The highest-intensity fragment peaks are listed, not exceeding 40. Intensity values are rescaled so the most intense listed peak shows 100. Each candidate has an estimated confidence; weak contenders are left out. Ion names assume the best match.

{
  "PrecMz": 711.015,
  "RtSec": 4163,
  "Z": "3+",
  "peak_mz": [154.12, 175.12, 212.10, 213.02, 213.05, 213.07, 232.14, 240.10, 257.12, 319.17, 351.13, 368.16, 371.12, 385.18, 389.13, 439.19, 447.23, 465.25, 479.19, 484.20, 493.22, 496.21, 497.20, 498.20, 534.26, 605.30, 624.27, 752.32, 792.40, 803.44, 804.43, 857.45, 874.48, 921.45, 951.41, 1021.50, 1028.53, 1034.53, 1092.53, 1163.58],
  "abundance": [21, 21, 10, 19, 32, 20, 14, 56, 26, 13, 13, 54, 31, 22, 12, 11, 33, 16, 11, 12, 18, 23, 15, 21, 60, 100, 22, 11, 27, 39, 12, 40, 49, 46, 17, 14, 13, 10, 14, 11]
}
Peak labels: 175.12 y(1)+, 232.14 y(2)+, 319.17 y(3)+, 447.23 y(5)+, 534.26 y(6)+, 605.30 y(7)+, 803.44 y(8)+, 874.48 y(9)+, 1021.50 y(10)+, 1092.53 y(11)+, 1163.58 y(12)+, 257.12 b(2)+, 385.18 b(3)+, 857.45 y(9)-NH3+, 240.10 b(2)-NH3+, 368.16 b(3)-NH3+, 496.21 b(4)-NH3+, 624.27 b(5)-NH3+, 752.32 b(6)-NH3+
Match: QQQQQQQAAAM[Oxidation]AK[Butyryl]ASGASGR
ID confidence: 0.90
Share of listed intensity explained: 62%
Backbone bonds with an ion: 13 of 19
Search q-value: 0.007
From protein: Uncharacterized protein (CHLRE_09g400050v5, A0A2K3DCX4)
Organism: Chlamydomonas reinhardtii
Precursor neutral mass: 2130.023 Da
Order taken from the database: Q4-A8, G16-A17

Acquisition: The material is from Chlamydomonas reinhardtii. Experimental condition: material: cells; extract: N-terminal peptides enriched by strong cation exchange; mix: wild type (light label) and metacaspase mutant (heavy label). The peptides come from proteins digested with trypsin. Run on Q Exactive HF, fragmented with HCD.